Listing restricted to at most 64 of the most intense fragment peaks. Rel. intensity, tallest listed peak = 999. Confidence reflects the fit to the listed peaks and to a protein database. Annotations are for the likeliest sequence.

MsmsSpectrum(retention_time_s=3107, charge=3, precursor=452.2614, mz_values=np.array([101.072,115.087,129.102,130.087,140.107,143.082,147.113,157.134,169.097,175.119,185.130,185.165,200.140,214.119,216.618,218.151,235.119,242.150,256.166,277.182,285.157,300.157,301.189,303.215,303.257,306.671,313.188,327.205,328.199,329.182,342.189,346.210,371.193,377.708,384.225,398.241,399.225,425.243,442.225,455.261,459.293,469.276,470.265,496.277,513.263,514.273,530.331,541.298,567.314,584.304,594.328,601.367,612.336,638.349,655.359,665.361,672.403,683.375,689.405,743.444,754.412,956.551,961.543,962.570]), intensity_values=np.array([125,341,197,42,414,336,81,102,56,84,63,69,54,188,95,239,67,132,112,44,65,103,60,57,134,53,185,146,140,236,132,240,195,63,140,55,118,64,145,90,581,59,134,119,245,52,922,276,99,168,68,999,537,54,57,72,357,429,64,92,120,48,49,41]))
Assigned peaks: no ion series assigned
Best candidate: no confident match

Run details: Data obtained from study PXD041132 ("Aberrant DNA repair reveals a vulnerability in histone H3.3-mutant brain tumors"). The sample was obtained from Homo sapiens. Total extracts run on SDS-PAGE; histone and SNAP-H3.3 bands excised, propionylated, trypsin digested, C8 StageTip cleaned; C18 nanoLC 50-min gradient, Q Exactive HF DDA top10. The sample: strain: U2OS; material: cells (histone gel bands from total extract). Peptides were generated by digestion with trypsin. Fragmentation: HCD; instrument: Q Exactive HF.